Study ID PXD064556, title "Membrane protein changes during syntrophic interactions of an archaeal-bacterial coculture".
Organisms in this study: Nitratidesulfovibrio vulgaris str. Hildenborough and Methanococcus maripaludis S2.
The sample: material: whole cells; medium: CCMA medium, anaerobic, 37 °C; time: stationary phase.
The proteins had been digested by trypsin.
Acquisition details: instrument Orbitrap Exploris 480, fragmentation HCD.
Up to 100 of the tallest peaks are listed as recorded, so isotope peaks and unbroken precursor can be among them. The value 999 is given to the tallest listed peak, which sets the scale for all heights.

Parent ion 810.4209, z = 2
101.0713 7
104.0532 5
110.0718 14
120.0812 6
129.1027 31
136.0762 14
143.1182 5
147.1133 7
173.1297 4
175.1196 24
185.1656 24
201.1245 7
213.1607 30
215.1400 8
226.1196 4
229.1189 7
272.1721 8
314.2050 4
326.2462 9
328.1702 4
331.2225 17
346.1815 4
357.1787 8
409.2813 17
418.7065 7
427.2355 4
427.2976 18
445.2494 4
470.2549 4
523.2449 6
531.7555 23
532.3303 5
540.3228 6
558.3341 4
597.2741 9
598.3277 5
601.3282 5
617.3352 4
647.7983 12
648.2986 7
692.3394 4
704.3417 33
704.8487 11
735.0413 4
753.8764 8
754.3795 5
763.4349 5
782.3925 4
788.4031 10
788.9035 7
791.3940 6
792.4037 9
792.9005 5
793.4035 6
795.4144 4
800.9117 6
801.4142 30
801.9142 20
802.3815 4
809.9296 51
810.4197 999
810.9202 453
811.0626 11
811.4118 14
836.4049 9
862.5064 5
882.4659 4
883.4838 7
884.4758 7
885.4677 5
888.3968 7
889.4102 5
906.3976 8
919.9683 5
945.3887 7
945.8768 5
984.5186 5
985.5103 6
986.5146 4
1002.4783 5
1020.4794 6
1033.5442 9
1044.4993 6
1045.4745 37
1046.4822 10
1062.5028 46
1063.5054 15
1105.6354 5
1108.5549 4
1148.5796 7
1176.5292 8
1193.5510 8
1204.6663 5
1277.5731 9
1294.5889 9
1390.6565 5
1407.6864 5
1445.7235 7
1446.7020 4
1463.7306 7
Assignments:
y_1 +R	175.1196
y_2 +R	331.2225
y_7	836.4049
y_7^2+	418.7065
y_9 +PE	1062.5028
y_9^2+	531.7555
y_10 +M	1193.5510
y_10^2+	597.2741
y_11 +T	1294.5889
y_11^2+	647.7983
y_12 +L	1407.6864
y_12^2+	704.3417
y_13^2+ +V	753.8764
b_2 +LV	213.1607
b_3 +L	326.2462
b_4 +T	427.2976
b_5 +M	558.3341
b_13	1445.7235
y_9-H2O	1044.4993
y_9-NH3	1045.4745
y_9-NH3^2+	523.2449
y_10-NH3	1176.5292
y_11-NH3	1277.5731
y_12-NH3	1390.6565
b_4-H2O	409.2813
b_5-H2O	540.3228
a_2	185.1656
parent-H2O^2+	801.4142
parent^2+	810.4197
int LT	215.1400
int LTM-H2O	328.1702
int LTM	346.1815
int VLTM	445.2494
M immonium	104.0532
y_11^2+ 13C	648.2986
y_12^2+ 13C	704.8487
y_13^2+ 13C	754.3795
parent-H2O^2+ 13C	801.9142
parent^2+ 13C	810.9202
y_9-NH3 13C	1046.4822
y_9 13C	1063.5054
Putative IDs: {"LVLTMPESMSAERR": "firm"}
Monoisotopic mass: 1618.8171 Da
Intensity explained: 82%
Bonds covered: 8 of 13
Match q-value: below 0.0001
Organism: Nitratidesulfovibrio vulgaris
Observed mass: 1618.827 Da
Residues whose order the peaks leave open: P6-E7, S8-E12